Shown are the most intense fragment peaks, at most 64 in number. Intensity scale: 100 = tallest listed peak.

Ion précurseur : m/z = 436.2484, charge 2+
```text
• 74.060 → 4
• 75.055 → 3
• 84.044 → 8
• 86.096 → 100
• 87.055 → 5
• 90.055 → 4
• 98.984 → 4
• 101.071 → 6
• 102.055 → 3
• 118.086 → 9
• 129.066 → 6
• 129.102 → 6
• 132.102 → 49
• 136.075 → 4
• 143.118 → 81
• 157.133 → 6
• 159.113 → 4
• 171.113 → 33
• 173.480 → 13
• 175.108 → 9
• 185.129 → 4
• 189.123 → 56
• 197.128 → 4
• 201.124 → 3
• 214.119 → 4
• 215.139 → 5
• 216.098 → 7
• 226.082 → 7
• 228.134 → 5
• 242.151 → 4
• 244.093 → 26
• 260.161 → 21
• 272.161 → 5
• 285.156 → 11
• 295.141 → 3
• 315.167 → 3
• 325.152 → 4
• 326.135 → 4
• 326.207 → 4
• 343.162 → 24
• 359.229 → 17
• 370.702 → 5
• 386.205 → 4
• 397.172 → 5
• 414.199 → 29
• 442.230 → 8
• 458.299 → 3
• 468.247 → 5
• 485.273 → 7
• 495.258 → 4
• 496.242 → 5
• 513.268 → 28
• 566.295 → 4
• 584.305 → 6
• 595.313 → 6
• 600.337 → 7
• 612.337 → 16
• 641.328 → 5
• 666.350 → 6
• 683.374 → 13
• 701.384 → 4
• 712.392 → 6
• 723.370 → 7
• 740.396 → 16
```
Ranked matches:
* AVNEVVAGI: 0.99
Formula: C38H66N10O13 | Theoretical neutral mass: 870.4811 Da | Backbone bonds with an ion: 7 of 8 | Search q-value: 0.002
Peak labels: 86.096 is L/I immonium; 143.118 is a2; 189.123 is y2; 132.102 is y1; 171.113 is b2; 414.199 is b4; 513.268 is b5; 244.093 is internal NE; 343.162 is internal VNE; 260.161 is y3; 359.229 is y4; 740.396 is b8; 612.337 is b6; 683.374 is b7; 285.156 is b3; 442.230 is internal VNEV; 84.044 is E-18 immonium; 216.098 is internal NE-28; 723.370 is b8-17; 485.273 is a5; 226.082 is internal NE-18; 101.071 is internal AG-28; 595.313 is b6-17; 129.066 is internal AG; 666.350 is b7-17; 496.242 is b5-17; 397.172 is b4-17; 87.055 is N immonium; 228.134 is internal VAG; 325.152 is internal VNE-18; 701.384 is y7; 214.119 is internal VN; 495.258 is b5-18; 386.205 is a4; 242.151 is y3-18; 458.299 is y5; 102.055 is E immonium

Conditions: Taxonomy: Homo sapiens. Prep note: protease digestion skipped. Fragmentation was carried out by HCD, with Orbitrap Fusion as the instrument.